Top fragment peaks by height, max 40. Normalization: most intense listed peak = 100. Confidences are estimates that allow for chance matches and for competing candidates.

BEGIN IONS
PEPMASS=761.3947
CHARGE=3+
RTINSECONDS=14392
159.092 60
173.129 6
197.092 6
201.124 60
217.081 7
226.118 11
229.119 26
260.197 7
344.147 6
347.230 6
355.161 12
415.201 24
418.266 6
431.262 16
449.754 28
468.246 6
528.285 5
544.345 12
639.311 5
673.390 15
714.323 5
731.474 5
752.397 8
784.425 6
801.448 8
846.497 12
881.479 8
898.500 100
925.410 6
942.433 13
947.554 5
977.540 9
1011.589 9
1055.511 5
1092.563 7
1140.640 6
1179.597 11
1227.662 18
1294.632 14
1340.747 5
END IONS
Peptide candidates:
#1 DLWLDGNQLSELPQEIGNLK (near certain, 99%)
Modifications: none | Formula: C101H160N26O34 | Cleavages seen: 12 of 19 | Protein: Leucine-rich repeat-containing protein 1 (LRRC1, Q9BTT6) | Location: 201-220 | Measured neutral mass: 2281.162 Da
Fragment assignments:
mz,ion
260.197,y2
431.262,y4
544.345,y5
673.390,y6
801.448,y7
898.500,y8
449.754,y8^2+
1011.589,y9
1227.662,y11
1340.747,y12
229.119,b2
415.201,b3
528.285,b4
942.433,b8
1055.511,b9
784.425,y7-NH3
881.479,y8-NH3
925.410,b8-NH3
201.124,a2
217.081,int(SE)
226.118,int(PQ)
355.161,int(PQE)
468.246,int(ELPQ)
639.311,int(PQEIGN)
159.092,imm W

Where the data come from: Taxon: Homo sapiens. The sample: material: high-grade serous ovarian tumour tissue; clinical group: high-grade serous ovarian cancer. Digestion of the proteins employed trypsin. Fragmented using HCD.